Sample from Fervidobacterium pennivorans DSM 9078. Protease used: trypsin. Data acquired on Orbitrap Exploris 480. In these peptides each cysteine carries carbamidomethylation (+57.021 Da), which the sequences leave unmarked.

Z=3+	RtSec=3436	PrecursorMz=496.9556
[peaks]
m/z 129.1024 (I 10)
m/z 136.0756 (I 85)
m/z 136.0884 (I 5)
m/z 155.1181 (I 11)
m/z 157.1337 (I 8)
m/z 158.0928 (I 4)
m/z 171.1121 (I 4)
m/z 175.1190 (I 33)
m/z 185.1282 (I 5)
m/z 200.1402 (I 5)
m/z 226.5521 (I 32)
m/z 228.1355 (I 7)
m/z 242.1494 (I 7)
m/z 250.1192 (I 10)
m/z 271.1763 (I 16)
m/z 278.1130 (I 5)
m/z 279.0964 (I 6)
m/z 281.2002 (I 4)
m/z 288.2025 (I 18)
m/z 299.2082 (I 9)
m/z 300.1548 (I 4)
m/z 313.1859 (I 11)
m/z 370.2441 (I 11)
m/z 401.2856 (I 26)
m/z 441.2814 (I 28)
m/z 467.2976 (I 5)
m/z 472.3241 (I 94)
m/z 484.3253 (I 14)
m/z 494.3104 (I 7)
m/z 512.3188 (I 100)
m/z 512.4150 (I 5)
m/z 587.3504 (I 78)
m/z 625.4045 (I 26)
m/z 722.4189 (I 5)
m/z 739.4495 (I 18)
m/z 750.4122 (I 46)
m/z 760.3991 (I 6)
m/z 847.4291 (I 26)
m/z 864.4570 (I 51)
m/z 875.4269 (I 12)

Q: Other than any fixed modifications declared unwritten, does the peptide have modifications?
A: No modifications to list.

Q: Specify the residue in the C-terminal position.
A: Arginine, written R.

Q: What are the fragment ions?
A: 175.1190 -> y1 +R; 288.2025 -> y2 +I; 401.2856 -> y3 +L; 472.3241 -> y4 +A; 587.3504 -> y5 +D; 750.4122 -> y6 +Y; 864.4570 -> y7 +N; 200.1402 -> b2 +KA; 299.2082 -> b3 +V; 370.2441 -> b4 +A; 441.2814 -> b5 +A; 512.3188 -> b6 +A; 625.4045 -> b7 +I; 739.4495 -> b8 +N; 158.0928 -> y1-17; 271.1763 -> y2-17; 847.4291 -> y7-17; 281.2002 -> b3-18; 494.3104 -> b6-18; 722.4189 -> b8-17; 484.3253 -> a6; 157.1337 -> internal AI-28; 171.1121 -> internal AV; 185.1282 -> internal AI; 228.1355 -> internal IN; 242.1494 -> internal AVA; 250.1192 -> internal NY-28; 278.1130 -> internal NY; 279.0964 -> internal YD; 300.1548 -> internal DAL; 313.1859 -> internal AVAA; 136.0756 -> imm Y

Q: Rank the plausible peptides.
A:
* KAVAAAINYDALIR [99%]

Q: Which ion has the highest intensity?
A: m/z 512.3188: b6, the first 6 residues (KAVAAA), charge 1+.

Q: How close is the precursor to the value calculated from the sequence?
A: -0.7 ppm, based on a calculated m/z of 496.9559.